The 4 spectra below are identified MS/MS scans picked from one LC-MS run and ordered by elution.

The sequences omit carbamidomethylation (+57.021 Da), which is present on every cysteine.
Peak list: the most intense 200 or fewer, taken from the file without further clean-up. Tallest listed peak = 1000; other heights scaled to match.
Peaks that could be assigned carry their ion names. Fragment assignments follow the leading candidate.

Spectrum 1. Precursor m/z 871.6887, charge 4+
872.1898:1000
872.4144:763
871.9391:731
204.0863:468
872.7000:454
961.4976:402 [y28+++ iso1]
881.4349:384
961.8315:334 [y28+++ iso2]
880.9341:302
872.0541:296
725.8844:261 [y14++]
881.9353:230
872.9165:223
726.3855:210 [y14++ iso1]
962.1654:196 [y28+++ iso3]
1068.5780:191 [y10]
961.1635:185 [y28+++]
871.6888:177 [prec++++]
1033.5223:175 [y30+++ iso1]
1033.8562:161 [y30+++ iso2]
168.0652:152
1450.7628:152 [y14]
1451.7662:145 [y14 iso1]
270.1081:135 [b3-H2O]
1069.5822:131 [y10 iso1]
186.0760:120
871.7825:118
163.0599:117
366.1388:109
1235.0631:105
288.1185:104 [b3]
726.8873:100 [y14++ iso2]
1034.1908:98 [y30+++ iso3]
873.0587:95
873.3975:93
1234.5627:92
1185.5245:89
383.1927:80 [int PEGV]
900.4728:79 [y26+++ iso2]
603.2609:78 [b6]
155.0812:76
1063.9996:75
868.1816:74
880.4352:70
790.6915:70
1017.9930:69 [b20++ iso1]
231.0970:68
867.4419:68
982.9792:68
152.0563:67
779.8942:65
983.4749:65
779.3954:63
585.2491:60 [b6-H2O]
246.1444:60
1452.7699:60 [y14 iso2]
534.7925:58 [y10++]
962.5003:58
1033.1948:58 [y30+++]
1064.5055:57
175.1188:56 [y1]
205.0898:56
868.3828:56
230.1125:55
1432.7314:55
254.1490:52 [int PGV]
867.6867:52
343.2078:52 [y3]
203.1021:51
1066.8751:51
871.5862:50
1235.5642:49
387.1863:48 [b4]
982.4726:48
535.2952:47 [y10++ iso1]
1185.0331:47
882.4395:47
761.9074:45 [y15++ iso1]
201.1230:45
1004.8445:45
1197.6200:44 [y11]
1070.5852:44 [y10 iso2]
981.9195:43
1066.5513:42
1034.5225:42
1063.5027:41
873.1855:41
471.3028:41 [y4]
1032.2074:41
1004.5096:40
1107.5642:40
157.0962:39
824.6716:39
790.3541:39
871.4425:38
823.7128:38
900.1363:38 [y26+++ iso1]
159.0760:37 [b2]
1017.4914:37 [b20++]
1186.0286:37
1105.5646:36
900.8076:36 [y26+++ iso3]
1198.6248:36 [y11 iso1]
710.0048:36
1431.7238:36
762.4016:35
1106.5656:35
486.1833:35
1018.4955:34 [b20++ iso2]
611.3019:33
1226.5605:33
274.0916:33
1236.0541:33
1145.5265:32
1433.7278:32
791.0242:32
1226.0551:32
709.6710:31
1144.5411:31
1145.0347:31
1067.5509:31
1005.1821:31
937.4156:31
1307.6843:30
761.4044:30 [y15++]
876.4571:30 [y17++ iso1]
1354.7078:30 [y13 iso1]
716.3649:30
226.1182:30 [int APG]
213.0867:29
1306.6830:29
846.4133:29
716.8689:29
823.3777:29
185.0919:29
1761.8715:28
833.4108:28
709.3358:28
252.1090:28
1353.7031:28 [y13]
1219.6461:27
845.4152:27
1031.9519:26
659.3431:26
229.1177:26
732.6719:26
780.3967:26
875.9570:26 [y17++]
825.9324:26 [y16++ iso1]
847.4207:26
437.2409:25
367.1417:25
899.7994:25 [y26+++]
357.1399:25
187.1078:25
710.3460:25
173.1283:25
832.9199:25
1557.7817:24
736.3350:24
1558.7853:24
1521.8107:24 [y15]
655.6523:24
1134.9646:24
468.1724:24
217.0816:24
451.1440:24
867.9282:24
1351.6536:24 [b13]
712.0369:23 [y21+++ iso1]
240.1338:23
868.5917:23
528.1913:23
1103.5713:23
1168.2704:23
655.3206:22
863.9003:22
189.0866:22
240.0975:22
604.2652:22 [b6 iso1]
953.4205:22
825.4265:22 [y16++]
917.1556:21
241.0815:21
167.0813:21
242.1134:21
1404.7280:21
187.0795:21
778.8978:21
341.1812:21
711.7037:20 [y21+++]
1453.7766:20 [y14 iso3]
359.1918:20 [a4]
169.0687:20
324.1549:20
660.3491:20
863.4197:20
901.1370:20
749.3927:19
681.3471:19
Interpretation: GTEVSEPSPPVRDPEGVTQAPGVEPSNGLEKPAR (probable)
Intensity explained: 31%

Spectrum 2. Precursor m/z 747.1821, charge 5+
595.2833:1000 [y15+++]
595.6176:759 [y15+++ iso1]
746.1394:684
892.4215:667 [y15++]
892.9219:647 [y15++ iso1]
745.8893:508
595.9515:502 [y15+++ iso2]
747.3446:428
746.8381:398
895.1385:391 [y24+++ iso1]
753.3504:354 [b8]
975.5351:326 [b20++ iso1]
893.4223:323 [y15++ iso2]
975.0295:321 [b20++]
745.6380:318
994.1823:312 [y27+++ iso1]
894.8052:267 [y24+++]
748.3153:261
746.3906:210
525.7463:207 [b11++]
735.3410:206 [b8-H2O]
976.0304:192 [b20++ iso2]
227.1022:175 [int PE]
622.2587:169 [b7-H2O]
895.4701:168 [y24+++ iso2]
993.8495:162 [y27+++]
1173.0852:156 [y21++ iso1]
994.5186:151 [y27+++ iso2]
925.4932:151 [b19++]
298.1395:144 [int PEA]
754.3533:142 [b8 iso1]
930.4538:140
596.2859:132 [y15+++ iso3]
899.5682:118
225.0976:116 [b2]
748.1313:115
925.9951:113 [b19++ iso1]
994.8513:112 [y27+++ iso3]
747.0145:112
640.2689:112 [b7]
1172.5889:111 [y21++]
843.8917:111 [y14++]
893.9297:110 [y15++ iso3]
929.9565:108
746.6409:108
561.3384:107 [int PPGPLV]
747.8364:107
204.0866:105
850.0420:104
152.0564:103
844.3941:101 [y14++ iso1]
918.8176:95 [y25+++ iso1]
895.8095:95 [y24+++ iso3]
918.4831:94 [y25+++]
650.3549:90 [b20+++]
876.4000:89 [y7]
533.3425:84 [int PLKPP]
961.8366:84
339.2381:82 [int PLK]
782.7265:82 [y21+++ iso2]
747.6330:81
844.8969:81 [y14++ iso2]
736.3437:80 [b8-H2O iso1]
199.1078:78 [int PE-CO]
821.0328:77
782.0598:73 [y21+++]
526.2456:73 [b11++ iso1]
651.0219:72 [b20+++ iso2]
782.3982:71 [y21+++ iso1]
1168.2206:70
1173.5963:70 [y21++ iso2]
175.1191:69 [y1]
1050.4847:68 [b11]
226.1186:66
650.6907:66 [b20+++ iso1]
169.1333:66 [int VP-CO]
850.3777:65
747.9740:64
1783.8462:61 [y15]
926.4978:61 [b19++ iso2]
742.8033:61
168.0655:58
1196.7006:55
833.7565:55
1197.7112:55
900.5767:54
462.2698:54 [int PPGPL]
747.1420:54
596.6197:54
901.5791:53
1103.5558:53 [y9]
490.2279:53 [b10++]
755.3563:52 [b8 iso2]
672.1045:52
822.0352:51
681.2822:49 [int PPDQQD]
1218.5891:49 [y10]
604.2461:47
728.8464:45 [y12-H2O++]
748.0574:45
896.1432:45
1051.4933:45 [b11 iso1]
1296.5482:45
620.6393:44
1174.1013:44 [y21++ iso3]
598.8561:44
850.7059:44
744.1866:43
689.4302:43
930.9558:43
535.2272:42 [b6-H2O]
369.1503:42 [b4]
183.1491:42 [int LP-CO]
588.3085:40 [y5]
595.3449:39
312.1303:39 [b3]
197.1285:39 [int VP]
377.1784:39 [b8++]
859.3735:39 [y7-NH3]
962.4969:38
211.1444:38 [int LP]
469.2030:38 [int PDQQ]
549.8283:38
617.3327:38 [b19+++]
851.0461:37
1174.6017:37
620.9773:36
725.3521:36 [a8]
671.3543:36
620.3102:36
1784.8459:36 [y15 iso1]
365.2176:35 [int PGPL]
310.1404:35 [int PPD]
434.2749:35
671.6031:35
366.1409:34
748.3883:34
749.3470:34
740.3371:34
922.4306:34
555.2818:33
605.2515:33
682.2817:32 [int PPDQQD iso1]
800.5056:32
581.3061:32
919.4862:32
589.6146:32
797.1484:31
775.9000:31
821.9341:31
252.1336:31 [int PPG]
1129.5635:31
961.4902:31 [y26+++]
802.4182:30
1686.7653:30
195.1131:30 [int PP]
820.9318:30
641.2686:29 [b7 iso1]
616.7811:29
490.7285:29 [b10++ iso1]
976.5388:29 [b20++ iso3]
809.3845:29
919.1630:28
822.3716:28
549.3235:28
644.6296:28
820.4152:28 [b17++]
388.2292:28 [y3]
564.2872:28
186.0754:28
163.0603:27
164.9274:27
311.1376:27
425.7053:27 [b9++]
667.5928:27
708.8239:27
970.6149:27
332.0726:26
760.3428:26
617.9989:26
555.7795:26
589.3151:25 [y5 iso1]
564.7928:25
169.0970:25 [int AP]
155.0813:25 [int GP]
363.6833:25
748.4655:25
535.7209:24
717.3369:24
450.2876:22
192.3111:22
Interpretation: SHSGPSSLPEAPLKPPGPLVPPDQQDKVQCAEVNR (confident)
Intensity explained: 63%

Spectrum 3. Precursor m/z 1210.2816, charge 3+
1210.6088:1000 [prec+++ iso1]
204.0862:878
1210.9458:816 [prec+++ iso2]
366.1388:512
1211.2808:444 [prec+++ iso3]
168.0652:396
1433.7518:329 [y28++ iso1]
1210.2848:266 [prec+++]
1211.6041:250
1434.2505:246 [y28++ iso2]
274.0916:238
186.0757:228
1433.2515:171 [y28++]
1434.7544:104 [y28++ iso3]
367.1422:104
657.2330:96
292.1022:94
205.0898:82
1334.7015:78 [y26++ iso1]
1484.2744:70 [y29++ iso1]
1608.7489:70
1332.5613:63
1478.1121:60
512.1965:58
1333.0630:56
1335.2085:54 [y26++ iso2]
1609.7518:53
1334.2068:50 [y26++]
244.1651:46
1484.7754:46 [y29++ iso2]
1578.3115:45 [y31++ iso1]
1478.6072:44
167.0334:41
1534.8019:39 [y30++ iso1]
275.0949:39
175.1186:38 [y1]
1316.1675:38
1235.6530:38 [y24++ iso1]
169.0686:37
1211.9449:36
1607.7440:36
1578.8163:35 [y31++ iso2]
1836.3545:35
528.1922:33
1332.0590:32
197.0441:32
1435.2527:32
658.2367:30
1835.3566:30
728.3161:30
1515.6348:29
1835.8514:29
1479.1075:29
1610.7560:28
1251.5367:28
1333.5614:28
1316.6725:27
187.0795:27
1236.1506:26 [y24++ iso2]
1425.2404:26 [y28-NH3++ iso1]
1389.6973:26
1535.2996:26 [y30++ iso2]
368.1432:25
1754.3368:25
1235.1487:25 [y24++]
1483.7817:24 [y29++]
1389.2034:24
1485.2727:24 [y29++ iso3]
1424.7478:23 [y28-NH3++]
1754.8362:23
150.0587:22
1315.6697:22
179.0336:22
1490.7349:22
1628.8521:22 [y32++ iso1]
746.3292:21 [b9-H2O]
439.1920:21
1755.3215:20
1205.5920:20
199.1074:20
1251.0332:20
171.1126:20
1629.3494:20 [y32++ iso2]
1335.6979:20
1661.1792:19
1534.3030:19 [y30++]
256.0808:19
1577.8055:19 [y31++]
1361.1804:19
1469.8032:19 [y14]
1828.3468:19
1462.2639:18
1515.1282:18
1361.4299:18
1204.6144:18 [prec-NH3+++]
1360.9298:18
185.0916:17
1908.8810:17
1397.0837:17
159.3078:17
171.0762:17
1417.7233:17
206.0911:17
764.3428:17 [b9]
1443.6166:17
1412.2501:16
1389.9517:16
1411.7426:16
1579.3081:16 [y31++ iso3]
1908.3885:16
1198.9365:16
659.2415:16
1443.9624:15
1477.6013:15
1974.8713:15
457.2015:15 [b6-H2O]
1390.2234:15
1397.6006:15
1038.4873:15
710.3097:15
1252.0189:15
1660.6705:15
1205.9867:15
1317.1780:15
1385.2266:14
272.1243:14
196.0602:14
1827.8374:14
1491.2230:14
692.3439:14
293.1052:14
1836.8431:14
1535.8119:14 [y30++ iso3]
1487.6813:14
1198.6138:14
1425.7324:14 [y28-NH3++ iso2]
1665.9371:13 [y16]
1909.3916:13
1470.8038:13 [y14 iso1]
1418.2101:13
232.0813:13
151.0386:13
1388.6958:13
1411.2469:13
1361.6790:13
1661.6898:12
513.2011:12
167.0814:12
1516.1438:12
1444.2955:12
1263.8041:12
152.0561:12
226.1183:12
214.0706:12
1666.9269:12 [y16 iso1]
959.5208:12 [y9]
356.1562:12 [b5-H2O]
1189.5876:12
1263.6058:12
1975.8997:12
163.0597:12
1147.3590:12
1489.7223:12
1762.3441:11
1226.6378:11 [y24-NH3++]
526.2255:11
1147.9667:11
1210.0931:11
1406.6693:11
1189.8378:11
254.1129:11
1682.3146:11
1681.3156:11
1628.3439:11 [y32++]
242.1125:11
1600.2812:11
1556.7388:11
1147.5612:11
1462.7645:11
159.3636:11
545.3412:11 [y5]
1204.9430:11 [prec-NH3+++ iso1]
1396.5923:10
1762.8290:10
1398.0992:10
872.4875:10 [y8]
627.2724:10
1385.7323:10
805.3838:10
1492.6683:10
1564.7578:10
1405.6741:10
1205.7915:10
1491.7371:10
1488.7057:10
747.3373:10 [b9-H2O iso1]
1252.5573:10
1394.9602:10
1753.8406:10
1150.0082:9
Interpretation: GGASTTSTTPTPTPSSTSTSRPVPTAQLSPTEISAVR (probable)
Intensity explained: 44%

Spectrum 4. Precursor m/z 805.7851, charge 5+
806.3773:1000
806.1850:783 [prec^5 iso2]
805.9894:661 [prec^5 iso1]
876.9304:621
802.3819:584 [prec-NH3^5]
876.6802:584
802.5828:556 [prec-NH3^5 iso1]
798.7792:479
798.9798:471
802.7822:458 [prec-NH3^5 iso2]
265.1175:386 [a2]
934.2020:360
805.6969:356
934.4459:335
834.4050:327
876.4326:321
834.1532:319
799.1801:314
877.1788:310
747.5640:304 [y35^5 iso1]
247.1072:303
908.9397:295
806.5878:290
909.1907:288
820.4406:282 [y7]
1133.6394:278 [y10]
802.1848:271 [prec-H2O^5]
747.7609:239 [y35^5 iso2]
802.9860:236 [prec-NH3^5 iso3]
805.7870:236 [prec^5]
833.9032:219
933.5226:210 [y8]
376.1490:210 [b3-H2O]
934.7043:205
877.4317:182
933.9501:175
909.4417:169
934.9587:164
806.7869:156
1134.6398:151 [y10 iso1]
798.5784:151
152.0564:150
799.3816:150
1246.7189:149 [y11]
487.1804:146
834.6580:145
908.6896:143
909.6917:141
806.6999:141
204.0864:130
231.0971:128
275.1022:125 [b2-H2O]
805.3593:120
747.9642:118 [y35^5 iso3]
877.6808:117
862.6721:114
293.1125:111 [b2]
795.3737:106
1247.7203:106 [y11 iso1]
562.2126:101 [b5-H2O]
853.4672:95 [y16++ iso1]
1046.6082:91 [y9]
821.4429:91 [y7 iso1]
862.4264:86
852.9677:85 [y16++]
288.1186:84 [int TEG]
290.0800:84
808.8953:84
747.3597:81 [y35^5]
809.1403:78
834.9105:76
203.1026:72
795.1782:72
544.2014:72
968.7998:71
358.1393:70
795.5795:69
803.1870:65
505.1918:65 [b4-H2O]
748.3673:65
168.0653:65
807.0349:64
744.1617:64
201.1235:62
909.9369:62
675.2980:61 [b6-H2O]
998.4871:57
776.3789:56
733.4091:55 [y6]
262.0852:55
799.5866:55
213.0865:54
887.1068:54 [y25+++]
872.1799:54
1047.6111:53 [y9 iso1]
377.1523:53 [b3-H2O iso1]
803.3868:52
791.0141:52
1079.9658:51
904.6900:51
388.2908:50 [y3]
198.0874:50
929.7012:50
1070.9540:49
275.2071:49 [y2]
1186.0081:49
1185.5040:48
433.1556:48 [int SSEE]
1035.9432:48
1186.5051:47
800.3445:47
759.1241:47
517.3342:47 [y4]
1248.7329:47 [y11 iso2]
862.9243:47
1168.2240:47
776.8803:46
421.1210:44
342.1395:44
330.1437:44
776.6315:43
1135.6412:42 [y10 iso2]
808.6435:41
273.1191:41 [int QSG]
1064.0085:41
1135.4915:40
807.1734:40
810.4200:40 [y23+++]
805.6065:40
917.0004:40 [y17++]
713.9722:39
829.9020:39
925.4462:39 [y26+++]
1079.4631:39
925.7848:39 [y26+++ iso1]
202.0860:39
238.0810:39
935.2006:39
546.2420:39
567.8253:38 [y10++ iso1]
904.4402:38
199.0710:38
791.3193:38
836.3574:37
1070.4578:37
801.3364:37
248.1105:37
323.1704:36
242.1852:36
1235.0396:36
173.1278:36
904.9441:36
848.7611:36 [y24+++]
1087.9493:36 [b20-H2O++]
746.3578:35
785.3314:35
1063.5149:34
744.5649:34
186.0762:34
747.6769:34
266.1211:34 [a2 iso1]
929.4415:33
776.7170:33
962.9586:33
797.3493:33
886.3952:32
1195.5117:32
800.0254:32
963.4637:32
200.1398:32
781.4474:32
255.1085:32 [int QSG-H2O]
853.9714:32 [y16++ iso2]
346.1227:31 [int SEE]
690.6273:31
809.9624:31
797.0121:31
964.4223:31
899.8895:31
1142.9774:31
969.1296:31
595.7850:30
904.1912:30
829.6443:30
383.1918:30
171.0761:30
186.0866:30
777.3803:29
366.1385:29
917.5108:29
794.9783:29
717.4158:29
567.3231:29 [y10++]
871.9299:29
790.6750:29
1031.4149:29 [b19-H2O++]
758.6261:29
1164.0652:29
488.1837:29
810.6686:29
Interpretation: EYTEGLTEAKEDDDGDHSSLQSGQSVISLLSSEELKK (probable)
Intensity explained: 36%

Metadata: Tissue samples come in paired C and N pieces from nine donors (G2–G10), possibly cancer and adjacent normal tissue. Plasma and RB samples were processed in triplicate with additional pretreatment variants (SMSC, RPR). For digestion, trypsin was used. The fragmentation method was HCD.